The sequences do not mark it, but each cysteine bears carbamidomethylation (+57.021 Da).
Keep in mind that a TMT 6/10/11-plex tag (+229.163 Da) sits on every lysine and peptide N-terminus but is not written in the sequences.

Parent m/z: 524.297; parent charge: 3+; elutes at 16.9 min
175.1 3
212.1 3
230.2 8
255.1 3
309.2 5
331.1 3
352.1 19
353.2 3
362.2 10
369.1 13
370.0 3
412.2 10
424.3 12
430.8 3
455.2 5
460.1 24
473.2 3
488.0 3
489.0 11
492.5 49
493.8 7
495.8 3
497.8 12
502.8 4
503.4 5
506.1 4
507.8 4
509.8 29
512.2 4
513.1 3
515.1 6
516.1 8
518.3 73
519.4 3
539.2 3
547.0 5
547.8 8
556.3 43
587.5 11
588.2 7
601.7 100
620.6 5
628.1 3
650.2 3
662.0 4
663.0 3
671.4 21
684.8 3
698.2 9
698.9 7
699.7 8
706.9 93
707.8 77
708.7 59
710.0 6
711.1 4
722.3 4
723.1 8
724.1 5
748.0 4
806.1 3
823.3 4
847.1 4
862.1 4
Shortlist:
1. TEQCPKPPR (confidence 99%)
Calculated monoisotopic mass: 1569.8703 Da
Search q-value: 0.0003
Protein's organism: Mus musculus
Observed mass: 1569.869 Da
Residues the ladder does not order: P5-K6
Matched peaks:
175.1	y_1
331.1	b_1
352.1	y_3-NH3
353.2	y_3-NH3 iso1
369.1	y_3
370.0	y_3 iso1
412.2	y_5^2
460.1	b_2
492.5	y_6^2
518.3	prec-H2O^3
556.3	y_7^2
588.2	b_3
601.7	b_6^2
698.9	b_8^2

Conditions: Sample organism: Mus musculus. Proteolytic enzyme: trypsin. Spectra were acquired by CID fragmentation. The fragment scans are low resolution (about ±0.5 m/z).